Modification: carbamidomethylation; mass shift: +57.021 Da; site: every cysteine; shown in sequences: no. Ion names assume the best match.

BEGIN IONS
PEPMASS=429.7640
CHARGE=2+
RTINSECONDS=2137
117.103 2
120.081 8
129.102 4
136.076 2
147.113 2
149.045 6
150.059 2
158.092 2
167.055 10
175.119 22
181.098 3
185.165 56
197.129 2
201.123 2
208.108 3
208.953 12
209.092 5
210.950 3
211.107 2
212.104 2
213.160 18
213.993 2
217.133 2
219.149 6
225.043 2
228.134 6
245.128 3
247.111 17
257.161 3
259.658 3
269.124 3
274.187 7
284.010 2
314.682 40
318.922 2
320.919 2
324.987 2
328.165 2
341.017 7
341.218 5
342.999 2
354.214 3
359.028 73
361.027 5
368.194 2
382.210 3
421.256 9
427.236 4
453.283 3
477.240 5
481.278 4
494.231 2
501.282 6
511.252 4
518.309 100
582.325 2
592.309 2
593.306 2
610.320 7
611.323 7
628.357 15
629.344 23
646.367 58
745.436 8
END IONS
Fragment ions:
175.119 y1+ +R
274.187 y2+ +V
421.256 y3+ +F
518.309 y4+ +P
259.658 y4++
646.367 y5+ +Q
745.436 y6+ +V
213.160 b2+ +LV
341.218 b3+ +Q
158.092 y1-NH3+
257.161 y2-NH3+
501.282 y4-NH3+
629.344 y5-NH3+
185.165 a2+
217.133 int. PF-CO
228.134 int. VQ
245.128 int. PF
120.081 immonium F
First choice: LVQPFVR
Posterior probability: 0.99
Close rivals: -
Modifications: none; Calculated monoisotopic mass: 857.5123 Da; Mass error: +1.3 ppm; Matched intensity: 54%; Protein match: Cytokine-inducible SH2-containing protein (CISH, Q9NSE2); Location: 210-216; Taxon: Homo sapiens

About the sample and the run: Organism: Homo sapiens. Protease: trypsin. Fragmentation type: HCD.